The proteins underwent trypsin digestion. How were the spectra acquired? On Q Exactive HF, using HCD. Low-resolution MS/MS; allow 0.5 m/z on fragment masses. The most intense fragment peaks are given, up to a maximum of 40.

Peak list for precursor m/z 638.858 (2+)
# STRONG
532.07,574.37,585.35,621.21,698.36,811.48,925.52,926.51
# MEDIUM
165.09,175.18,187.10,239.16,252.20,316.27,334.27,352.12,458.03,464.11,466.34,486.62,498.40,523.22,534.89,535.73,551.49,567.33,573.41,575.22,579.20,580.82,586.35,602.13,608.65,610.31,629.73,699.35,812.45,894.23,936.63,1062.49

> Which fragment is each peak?
m/z 175.18: y1
m/z 187.10: a2
m/z 334.27: b3-H2O
m/z 352.12: b3
m/z 466.34: b4
m/z 498.40: y4
m/z 532.07: y9++
m/z 567.33: y5-H2O
m/z 579.20: b5
m/z 585.35: y5
m/z 586.35: y5 M+1
m/z 629.73: precursor-H2O++
m/z 698.36: y6
m/z 699.35: y6 M+1
m/z 811.48: y7
m/z 812.45: y7 M+1
m/z 925.52: y8
m/z 926.51: y8 M+1
m/z 1062.49: y9

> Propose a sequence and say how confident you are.
LTHNLLSSHVR
Estimated confidence: confident

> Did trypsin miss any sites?
Zero.